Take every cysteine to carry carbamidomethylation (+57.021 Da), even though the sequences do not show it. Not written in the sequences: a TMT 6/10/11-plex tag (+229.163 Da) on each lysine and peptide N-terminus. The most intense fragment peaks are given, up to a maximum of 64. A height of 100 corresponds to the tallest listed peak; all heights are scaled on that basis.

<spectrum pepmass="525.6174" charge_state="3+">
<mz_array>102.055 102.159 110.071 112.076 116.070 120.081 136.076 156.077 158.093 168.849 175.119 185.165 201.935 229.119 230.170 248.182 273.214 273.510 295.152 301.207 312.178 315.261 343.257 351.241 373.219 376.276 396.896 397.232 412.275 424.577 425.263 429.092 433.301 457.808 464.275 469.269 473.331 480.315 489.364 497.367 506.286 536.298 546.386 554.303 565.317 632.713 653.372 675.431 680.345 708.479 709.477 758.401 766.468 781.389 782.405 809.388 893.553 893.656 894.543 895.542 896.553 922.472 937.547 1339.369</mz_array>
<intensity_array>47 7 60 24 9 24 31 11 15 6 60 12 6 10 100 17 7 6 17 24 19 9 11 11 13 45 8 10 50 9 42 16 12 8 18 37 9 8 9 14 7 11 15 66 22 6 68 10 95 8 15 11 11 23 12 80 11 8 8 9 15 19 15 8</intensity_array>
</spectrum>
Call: AYTDELVELHR
Conf.: firm
Also possible: none close
PTMs: only the fixed ones; Chemical formula: C67[13C]4H112N17[15N]O22; Monoisotopic mass: 1573.8303 Da; Precursor error: +0.0 ppm; Share of listed intensity explained: 59%; Bonds covered: 10 of 10; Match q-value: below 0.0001; Neutral mass: 1573.830 Da
What each peak is: 102.06: imm E; 110.07: imm H; 136.08: imm Y; 158.09: y(1)-NH3; 175.12: y(1); 229.12: int VE; 230.17: intact tag; 273.21: a(1); 295.15: y(2)-NH3; 301.21: b(1); 312.18: y(2); 425.26: y(3); 464.28: b(2); 536.30: y(4)-H2O; 554.30: y(4); 565.32: b(3); 653.37: y(5); 680.35: b(4); 781.39: a(5); 809.39: b(5); 922.47: b(6)

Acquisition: The sample was sourced from Rattus norvegicus. Experimental condition: strain: INS-1E; material: cell lysate; medium: Krebs-Ringer bicarbonate HEPES buffer; multiplexed conditions: high glucose 16.7 mM and low glucose 2.5 mM at 5, 30 and 60 min. Peptides were produced with trypsin as the protease. Measurements were performed with LTQ Orbitrap Elite as the instrument.